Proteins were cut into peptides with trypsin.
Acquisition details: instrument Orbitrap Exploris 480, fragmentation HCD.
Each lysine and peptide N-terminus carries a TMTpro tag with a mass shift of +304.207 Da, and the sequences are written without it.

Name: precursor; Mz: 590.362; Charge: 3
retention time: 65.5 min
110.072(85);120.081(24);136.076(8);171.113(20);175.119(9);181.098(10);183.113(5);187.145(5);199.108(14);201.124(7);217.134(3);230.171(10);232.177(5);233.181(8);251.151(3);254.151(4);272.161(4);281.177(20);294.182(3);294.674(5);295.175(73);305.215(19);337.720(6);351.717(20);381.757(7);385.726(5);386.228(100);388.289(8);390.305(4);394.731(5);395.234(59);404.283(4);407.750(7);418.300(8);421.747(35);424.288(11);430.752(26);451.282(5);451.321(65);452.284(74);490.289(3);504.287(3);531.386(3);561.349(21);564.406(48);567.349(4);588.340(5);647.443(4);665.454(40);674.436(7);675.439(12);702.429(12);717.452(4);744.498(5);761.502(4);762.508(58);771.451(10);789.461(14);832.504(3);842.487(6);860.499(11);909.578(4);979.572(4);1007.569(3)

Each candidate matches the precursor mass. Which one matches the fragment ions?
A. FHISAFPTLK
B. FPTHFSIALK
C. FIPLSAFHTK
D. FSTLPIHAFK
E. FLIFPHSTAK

Answer: A
b and y ions matched to peaks: 16 for A, 3 for B, 2 for C, 2 for D and 2 for E.

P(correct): 0.99
Peak annotations: {"Imm-H": 110.072, "Imm-F": 120.081, "internal PT-CO": 171.113, "internal PT-H2O": 181.098, "internal IS-H2O": 183.113, "internal PT": 199.108, "internal IS": 201.124, "internal HI": 251.151, "internal ISA-H2O": 254.151, "internal ISA": 272.161, "b2²⁺": 295.175, "intact tag": 305.215, "b3²⁺": 351.717, "y4²⁺": 381.757, "b4-H2O²⁺": 386.228, "b4²⁺": 395.234, "b5-H2O²⁺": 421.747, "a1": 424.288, "b5²⁺": 430.752, "y1": 451.321, "b1": 452.284, "b6²⁺": 504.287, "a2": 561.349, "y2": 564.406, "y3-H2O": 647.443, "y3": 665.454, "a3": 674.436, "b3": 702.429, "y4-H2O": 744.498, "y4": 762.508, "b4-H2O": 771.451, "b4": 789.461, "a5": 832.504, "b5-H2O": 842.487, "b5": 860.499, "y5": 909.578, "a6": 979.572, "b6": 1007.569}